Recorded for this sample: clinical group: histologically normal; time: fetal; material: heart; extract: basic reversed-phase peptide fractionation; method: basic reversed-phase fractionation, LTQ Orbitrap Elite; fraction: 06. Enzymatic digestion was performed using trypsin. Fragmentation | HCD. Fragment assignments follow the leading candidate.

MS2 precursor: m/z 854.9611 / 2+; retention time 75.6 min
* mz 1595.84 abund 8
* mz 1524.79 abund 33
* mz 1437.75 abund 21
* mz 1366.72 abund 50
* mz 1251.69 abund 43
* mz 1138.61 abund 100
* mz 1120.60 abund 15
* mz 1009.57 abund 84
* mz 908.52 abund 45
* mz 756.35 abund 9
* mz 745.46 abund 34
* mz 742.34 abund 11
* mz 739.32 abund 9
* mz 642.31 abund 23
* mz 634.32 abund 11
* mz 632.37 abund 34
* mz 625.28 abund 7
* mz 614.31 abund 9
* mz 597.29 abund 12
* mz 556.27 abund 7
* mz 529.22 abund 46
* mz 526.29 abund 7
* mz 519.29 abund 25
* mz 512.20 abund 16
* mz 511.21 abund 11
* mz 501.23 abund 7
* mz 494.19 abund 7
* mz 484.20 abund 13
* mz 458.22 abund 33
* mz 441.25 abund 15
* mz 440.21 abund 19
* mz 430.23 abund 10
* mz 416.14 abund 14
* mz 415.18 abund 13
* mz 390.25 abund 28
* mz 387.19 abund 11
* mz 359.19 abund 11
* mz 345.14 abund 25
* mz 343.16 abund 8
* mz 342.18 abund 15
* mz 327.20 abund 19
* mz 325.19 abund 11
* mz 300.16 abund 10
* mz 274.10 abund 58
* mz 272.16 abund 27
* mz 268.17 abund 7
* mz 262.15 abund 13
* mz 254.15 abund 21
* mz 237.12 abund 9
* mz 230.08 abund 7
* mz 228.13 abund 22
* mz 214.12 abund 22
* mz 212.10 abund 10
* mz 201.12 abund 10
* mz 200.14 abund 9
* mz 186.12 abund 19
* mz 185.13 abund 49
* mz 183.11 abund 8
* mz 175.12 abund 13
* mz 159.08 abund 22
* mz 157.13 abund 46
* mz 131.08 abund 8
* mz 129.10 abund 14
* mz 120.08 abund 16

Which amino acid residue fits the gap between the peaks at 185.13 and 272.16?
It works out to 87.03, which fits serine (S) (residue mass 87.03).

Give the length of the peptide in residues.
The peptide has 15 residues.

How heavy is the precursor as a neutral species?
(m/z − 1.00728) × 2 = 1707.908 Da.

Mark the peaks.
y1 +R = 175.12; y2 +S = 262.15; y3 +K = 390.25; y4 +E = 519.29; y5 +L = 632.37; y6 +L = 745.46; y7 +Y = 908.52; y8 +T = 1009.57; y9 +E = 1138.61; y10 +I = 1251.69; y11 +D = 1366.72; y12 +A = 1437.75; y13 +S = 1524.79; y14 +A = 1595.84; b2 +LA = 185.13; b3 +S = 272.16; b5 +AD = 458.22; y9-H2O = 1120.60; b3-H2O = 254.15; b4-H2O = 325.19; b5-H2O = 440.21; a2 = 157.13; a5 = 430.23; int. AS-CO = 131.08; int. AS = 159.08; int. SAD = 274.10; int. ADI = 300.16; int. ASAD = 345.14; int. SADI = 387.19

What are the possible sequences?
1. LASADIETYLLEKSR	0.99

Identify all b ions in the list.
b2, b3 and b5.

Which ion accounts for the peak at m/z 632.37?
m/z 632.37 is due to y5, that is, the last 5 residues (LEKSR), charge 1+.

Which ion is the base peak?
At m/z 1138.61: y9, corresponding to the last 9 residues (ETYLLEKSR), charge 1+.